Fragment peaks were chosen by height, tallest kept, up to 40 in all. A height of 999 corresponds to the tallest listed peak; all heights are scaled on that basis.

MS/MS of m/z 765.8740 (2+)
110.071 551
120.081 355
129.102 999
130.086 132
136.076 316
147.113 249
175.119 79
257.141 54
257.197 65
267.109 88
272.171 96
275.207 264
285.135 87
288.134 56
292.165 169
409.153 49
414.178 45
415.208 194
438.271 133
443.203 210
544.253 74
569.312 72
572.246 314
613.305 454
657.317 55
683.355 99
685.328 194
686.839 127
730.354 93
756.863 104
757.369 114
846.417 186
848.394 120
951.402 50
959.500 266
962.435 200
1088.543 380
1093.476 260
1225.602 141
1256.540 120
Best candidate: ASFHELYNMYKK - 99%
Formula: C71H103N17O19S; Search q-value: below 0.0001; Order not shown by the fragments: none
Peak assignments:
* 147.113 = y1+
* 275.207 = y2+
* 438.271 = y3+
* 569.312 = y4+
* 683.355 = y5+
* 846.417 = y6+
* 959.500 = y7+
* 1088.543 = y8+
* 1225.602 = y9+
* 613.305 = y9++
* 686.839 = y10++
* 730.354 = y11++
* 443.203 = b4+
* 572.246 = b5+
* 685.328 = b6+
* 848.394 = b7+
* 962.435 = b8+
* 1093.476 = b9+
* 1256.540 = b10+
* 129.102 = y1-H2O+
* 130.086 = y1-NH3+
* 257.197 = y2-H2O+
* 288.134 = b3-H2O+
* 415.208 = a4+
* 544.253 = a5+
* 756.863 = precursor-H2O++
* 257.141 = internal FH-CO
* 267.109 = internal HE
* 285.135 = internal FH
* 292.165 = internal YK
* 409.153 = internal YNM
* 414.178 = internal FHE
* 110.071 = H immonium
* 120.081 = F immonium
* 136.076 = Y immonium
* 757.369 = precursor-H2O++ isotope

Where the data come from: The study's record names Homo sapiens and Mus musculus. The protease used was trypsin. Data acquired on Q Exactive.